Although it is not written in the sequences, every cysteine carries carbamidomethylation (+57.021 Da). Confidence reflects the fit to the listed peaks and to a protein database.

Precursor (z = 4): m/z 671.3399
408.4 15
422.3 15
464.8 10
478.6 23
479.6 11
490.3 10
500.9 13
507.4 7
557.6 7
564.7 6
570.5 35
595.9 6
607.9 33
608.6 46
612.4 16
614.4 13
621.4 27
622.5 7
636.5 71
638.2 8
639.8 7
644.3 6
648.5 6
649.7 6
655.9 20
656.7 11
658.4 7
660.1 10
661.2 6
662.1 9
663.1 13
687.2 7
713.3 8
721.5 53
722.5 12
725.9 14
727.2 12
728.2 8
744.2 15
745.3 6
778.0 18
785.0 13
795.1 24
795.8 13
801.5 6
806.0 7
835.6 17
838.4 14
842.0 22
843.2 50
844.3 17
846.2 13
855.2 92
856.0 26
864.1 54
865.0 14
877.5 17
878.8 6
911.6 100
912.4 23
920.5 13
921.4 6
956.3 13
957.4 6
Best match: KGELVCGVLGTDEPFSFLKDPMSR
Certainty: 0.99
Other possibilities: none in contention
PTMs: only the fixed ones | Molecular formula: C118H188N30O37S2 | Theoretical neutral mass: 2681.3193 Da | Precursor error: +4.2 ppm | Share of listed intensity explained: 19% | Order taken from the database: K1-G7, D12-D20, P21-R24
Identified fragments: y15²⁺ 864.1 | b8 843.2 | b8 13C 844.3 | y14²⁺ 835.6 | b8²⁺ 422.3 | b7 744.2 | y13²⁺ 785.0 | y10²⁺ or y16³⁺ 614.4 | y16²⁺ 920.5 | y4 490.3 | b10²⁺ 507.4 | b7 13C 745.3

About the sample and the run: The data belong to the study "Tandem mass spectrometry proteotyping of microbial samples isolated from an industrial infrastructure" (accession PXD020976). Peptides were generated by digestion with trypsin. Mass spectrometer used: LTQ Orbitrap. Low-resolution MS/MS; allow 0.5 m/z on fragment masses.